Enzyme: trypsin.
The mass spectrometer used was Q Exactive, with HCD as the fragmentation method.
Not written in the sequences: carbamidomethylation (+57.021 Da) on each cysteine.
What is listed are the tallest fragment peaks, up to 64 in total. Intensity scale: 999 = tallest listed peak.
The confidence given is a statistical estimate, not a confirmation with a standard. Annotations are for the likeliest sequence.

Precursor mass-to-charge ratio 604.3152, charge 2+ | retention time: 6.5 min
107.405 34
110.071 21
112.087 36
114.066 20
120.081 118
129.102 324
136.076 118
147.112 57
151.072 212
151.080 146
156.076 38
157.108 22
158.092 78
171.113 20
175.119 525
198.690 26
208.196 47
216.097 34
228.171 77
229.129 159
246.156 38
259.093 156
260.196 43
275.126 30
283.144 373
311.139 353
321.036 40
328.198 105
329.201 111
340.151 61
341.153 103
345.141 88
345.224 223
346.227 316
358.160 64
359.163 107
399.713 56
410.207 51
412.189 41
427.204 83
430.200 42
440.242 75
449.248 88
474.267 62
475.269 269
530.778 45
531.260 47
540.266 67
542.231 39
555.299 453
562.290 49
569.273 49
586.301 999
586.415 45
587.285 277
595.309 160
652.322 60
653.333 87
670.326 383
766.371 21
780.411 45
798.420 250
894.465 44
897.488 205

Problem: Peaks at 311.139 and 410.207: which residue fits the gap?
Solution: That is a gap of 99.068, so it matches valine (V) (residue mass 99.068).

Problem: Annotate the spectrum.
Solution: 555.299 y(4) | 670.326 y(5) | 283.144 a(2) | 311.139 b(2) | 129.102 y(1)-H2O | 798.420 y(6) | 897.488 y(7) | 595.309 parent-H2O^2 | 136.076 Y immonium | 120.081 F immonium | 449.248 y(7)^2 | 653.333 b(5) | 440.242 y(7)-H2O^2 | 147.112 y(1) | 399.713 y(6)^2 | 410.207 b(3) | 531.260 b(8)^2 | 780.411 y(6)-H2O | 530.778 y(8)^2 | 112.087 R-NH3 immonium | 110.071 H immonium

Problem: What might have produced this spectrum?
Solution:
* FYVKDHRN(+0.98)K (prob. 0.95)